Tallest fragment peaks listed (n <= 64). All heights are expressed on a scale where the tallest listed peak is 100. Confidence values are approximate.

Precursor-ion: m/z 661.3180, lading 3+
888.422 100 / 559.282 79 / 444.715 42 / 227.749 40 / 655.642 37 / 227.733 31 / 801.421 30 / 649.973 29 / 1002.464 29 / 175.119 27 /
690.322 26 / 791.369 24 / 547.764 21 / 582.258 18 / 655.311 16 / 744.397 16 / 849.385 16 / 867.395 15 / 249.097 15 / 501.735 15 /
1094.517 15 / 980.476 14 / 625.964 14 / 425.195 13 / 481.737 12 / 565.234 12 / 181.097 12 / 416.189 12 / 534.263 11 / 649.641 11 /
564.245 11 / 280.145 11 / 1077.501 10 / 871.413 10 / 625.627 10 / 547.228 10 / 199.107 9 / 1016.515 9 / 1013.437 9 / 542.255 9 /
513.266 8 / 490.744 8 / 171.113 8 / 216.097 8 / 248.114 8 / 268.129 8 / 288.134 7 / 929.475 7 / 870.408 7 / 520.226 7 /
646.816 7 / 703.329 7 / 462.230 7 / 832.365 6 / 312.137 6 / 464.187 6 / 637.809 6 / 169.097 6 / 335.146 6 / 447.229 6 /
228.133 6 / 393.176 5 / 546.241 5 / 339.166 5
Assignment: QHSQTPSTLNPTMPASER
Match confidence: 0.99
Modified residues: none | Chemical formula: C81H132N26O30S | Theoretical neutral mass: 1980.9323 Da | Precursor error: -0.1 ppm | Matched intensity: 70% | Bond coverage: 9 of 17 | Observed mass: 1980.932 Da | Order taken from the database: Q1-T5, P6-T8, A15-E17
Labelled peaks:
888.422 100 y8 / 559.282 79 y5 / 444.715 42 y8²⁺ / 227.749 40 ? / 655.642 37 prec-NH3³⁺ / 227.733 31 ? / 801.421 30 ? / 649.973 29 ? / 1002.464 29 y9 / 175.119 27 y1 /
690.322 26 y6 / 791.369 24 y7 / 547.764 21 b10²⁺ / 582.258 18 b5 / 655.311 16 prec-H2O³⁺ / 744.397 16 ? / 849.385 16 b8-H2O / 867.395 15 b8 / 249.097 15 b2-NH3 / 501.735 15 y9²⁺ /
1094.517 15 b10 / 980.476 14 b9 / 625.964 14 ? / 425.195 13 b8-H2O²⁺ / 481.737 12 b9-H2O²⁺ / 565.234 12 b5-NH3 / 181.097 12 int. TP-H2O / 416.189 12 ? / 534.263 11 ? / 649.641 11 ? /
564.245 11 b5-H2O / 280.145 11 y5²⁺ / 1077.501 10 b10-NH3 / 871.413 10 ? / 625.627 10 ? / 547.228 10 ? / 199.107 9 int. TP / 1016.515 9 ? / 1013.437 9 ? / 542.255 9 y5-NH3 /
513.266 8 int. PSTLN / 490.744 8 b9²⁺ / 171.113 8 int. TP-CO / 216.097 8 int. SQ / 248.114 8 b2-H2O / 268.129 8 ? / 288.134 7 ? / 929.475 7 ? / 870.408 7 y8-H2O / 520.226 7 ? /
646.816 7 b12²⁺ / 703.329 7 b13-H2O²⁺ / 462.230 7 y4 / 832.365 6 ? / 312.137 6 ? / 464.187 6 b4-NH3 / 637.809 6 b12-H2O²⁺ / 169.097 6 int. PA / 335.146 6 b3-H2O / 447.229 6 ? /
228.133 6 int. LN / 393.176 5 ? / 546.241 5 ? / 339.166 5 ?

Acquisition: Digestion was done with trypsin. The fragmentation method was HCD.